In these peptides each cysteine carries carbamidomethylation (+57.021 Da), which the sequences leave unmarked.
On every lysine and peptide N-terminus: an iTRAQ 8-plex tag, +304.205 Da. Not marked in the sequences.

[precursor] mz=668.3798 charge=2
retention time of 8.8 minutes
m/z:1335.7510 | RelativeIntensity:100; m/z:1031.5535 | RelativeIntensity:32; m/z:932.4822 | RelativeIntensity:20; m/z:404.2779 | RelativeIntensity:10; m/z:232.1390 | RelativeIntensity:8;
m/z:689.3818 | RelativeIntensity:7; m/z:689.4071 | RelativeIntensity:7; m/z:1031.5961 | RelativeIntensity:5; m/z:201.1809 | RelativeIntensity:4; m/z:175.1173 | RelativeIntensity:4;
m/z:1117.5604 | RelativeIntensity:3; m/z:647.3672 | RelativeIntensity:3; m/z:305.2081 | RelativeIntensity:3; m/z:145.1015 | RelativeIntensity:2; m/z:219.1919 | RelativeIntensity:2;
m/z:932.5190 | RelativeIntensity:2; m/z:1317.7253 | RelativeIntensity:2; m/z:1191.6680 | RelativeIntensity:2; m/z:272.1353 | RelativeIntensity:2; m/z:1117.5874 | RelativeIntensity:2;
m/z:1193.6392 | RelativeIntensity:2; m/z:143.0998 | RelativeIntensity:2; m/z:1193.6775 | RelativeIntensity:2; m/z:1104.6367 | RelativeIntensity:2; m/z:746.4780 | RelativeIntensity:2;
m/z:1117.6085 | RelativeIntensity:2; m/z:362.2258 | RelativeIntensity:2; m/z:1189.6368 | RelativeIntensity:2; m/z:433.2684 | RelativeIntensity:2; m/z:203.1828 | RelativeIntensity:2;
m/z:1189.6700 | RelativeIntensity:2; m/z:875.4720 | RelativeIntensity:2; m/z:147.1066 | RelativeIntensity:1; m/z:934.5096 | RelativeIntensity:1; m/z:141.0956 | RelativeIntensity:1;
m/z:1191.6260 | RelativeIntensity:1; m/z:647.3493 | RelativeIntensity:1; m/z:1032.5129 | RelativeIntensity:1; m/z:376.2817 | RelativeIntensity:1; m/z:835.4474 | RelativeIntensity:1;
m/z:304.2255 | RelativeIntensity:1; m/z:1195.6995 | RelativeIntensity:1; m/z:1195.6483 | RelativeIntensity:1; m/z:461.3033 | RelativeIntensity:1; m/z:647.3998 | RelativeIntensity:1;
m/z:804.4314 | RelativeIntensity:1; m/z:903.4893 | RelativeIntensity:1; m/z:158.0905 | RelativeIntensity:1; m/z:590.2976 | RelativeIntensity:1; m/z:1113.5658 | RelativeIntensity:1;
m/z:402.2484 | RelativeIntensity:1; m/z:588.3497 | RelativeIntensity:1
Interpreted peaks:
m/z 158.0905: y(1)-NH3
m/z 175.1173: y(1)
m/z 272.1353: y(2)-NH3
m/z 376.2817: a(1)
m/z 402.2484: y(3)
m/z 404.2779: b(1)
m/z 461.3033: b(2)
m/z 588.3497: y(5)
m/z 647.3672: b(4)
m/z 689.3818: y(6)
m/z 804.4314: y(7)
m/z 835.4474: b(6)
m/z 875.4720: y(8)
m/z 932.4822: y(9)
m/z 934.5096: b(7)
m/z 1335.7510: precursor
Best candidate: VGADTSVINR
Posterior probability: 0.99
Mods: only the fixed ones
Formula: C49[13C]7H98N17[15N]O19
Calculated monoisotopic mass: 1334.7461 Da
Precursor mass error: -0.8 ppm
Matched intensity: 59%
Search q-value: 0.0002

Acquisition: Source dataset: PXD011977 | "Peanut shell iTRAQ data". Source species: Arachis hypogaea. Experimental condition: run type: fraction series; material: shell; extract: high-pH reversed-phase peptide fraction; itraq channels: mixed treatment conditions. Proteins were proteolysed with trypsin. MS used: TripleTOF 5600.